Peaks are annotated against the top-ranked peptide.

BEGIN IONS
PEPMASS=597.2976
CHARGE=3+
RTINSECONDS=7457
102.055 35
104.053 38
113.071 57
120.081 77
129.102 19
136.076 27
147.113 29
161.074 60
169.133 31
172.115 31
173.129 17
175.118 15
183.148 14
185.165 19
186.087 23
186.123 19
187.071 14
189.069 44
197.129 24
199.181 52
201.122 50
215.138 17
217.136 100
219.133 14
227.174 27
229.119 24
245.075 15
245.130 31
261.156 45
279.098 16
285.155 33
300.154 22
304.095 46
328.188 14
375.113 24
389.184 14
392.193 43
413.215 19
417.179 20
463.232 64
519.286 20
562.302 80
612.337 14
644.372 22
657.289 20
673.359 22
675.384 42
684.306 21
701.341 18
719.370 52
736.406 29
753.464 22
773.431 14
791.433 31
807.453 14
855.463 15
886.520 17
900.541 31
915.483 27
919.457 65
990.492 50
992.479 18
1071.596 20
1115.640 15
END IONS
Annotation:
| m/z | ion |
|---|---|
| 147.113 | y1 +K |
| 261.156 | y3 +GG |
| 392.193 | y4 +M |
| 463.232 | y5 +A |
| 562.302 | y6 +V |
| 675.384 | y7 +I |
| 919.457 | y9 +DE |
| 990.492 | y10 +A |
| 189.069 | b2 +GM |
| 304.095 | b3 +D |
| 417.179 | b4 +I |
| 129.102 | y1-H2O |
| 186.123 | y2-H2O |
| 684.306 | b7-NH3 |
| 161.074 | a2 |
| 389.184 | a4 |
| 285.155 | int VAN |
| 328.188 | int DIV |
| 102.055 | immonium E |
| 104.053 | immonium M |
Potential peptides:
- GMDIVANVADEIVAMGGK [99%]
Calculated monoisotopic mass: 1788.8750 Da; Matched intensity: 40%; Bond coverage: 11 of 17; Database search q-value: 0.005; Measured neutral mass: 1788.871 Da

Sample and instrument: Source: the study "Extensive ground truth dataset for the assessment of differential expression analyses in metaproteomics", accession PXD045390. Protein cleavage by trypsin. Spectra were recorded on Orbitrap Exploris 480 using HCD fragmentation.